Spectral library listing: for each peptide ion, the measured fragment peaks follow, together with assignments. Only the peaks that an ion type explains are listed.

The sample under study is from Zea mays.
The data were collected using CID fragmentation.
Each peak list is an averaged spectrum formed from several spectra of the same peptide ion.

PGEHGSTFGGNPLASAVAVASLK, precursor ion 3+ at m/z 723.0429
418.257 14 y4
517.326 13 y5
521.216 56 b11^2+
561.227 12 b12-NH3^2+
563.836 53 y12^2+
569.741 45 b12^2+
588.363 33 y6
626.282 35 b13^2+
653.289 11 b14-NH3^2+
661.800 39 b14^2+
687.429 37 y7
696.312 14 b15-H2O^2+
696.810 17 b15-H2O^2+ iso1
705.318 13 b15^2+
717.359 31 p-NH3^3+
731.829 13 b16-H2O^2+
732.329 19 b16-H2O^2+ iso1
740.835 13 b16^2+
758.466 32 y8
813.344 13 b8
845.497 83 y9
916.535 100 y10
927.383 13 b10
1041.425 77 b11
1126.666 15 y12
Confidence in the match: 99%

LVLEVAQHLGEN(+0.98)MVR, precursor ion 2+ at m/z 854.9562
326.237 18 b3
405.221 43 y3
427.284 15 a4
455.280 54 b4
520.247 27 y4
526.352 17 a5
554.346 35 b5
578.276 18 y10^2+
625.383 25 b6
627.808 27 y11^2+
649.286 12 y5
692.329 29 y12^2+
706.310 100 y6
748.870 75 y13^2+
753.441 21 b7
798.403 19 y14^2+
819.393 65 y7
846.436 32 p-NH3^2+
862.503 12 a8
890.497 32 b8
956.451 77 y8
1003.580 32 b9
1084.505 36 y9
1155.544 59 y10
1254.613 17 y11
1383.654 12 y12
Confidence in the match: 99%